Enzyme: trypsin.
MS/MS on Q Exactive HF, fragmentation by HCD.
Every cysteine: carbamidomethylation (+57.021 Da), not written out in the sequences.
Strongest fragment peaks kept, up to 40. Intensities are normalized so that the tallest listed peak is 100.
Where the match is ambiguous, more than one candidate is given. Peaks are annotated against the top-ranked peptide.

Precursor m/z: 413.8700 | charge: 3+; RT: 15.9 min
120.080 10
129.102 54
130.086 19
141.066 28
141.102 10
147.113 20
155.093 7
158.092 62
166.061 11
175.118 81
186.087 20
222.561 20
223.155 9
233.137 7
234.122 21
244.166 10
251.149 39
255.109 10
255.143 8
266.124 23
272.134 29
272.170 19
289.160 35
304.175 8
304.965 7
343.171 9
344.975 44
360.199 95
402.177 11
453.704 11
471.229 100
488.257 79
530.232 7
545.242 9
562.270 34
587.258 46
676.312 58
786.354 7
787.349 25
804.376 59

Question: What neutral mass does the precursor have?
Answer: 1238.588 Da, which is the difference m/z − 1.00728 multiplied by 3.

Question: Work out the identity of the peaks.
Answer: 158.092 is a2, 175.118 is y1, 186.087 is b2, 223.155 is LH-CO internal, 251.149 is LH internal, 266.124 is HQ internal, 272.134 is y2-NH3, 289.160 is y2, 343.171 is y3-NH3, 360.199 is y3, 488.257 is y4, 676.312 is y6, 787.349 is y7-NH3, 804.376 is y7

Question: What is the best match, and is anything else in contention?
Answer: NALHQGMQANR
Conf.: 99%

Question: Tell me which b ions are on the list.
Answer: b2.

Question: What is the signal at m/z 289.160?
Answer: What appears at m/z 289.160 is y2, namely the last 2 residues (NR), charge 1+.